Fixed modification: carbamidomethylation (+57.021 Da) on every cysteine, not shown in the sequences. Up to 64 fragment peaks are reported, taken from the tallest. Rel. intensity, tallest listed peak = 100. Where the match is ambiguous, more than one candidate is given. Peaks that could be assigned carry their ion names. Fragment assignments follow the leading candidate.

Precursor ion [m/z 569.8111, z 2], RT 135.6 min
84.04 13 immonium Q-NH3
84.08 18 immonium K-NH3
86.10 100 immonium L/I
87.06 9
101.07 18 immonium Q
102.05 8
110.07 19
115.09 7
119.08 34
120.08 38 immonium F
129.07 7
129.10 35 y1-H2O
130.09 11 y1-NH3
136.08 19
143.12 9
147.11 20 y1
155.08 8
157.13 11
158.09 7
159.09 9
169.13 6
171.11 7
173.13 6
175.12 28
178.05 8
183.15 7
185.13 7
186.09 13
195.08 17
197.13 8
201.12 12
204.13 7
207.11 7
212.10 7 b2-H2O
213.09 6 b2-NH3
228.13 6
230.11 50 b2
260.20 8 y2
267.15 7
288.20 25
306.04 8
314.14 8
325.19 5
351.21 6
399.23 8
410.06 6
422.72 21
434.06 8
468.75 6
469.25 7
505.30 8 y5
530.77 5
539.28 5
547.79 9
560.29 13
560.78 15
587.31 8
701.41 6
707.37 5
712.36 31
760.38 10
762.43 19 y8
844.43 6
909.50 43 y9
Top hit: TQFGSITGSLK
Assignment confidence: 99%
Other candidates: none in contention
Precursor mass error: +4.1 ppm
Share of listed intensity explained: 43%
Measured neutral mass: 1137.608 Da
Termini: one end was not made by the enzyme
Order not fixed by the main ion series: T1-Q2, G4-I6, T7-S9

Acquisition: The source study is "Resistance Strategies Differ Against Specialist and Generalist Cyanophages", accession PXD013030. Conditions of this sample: organism: Synechococcus; treatment: cyanophage infection. enzyme=trypsin. Recorded with HCD fragmentation (instrument: Q Exactive).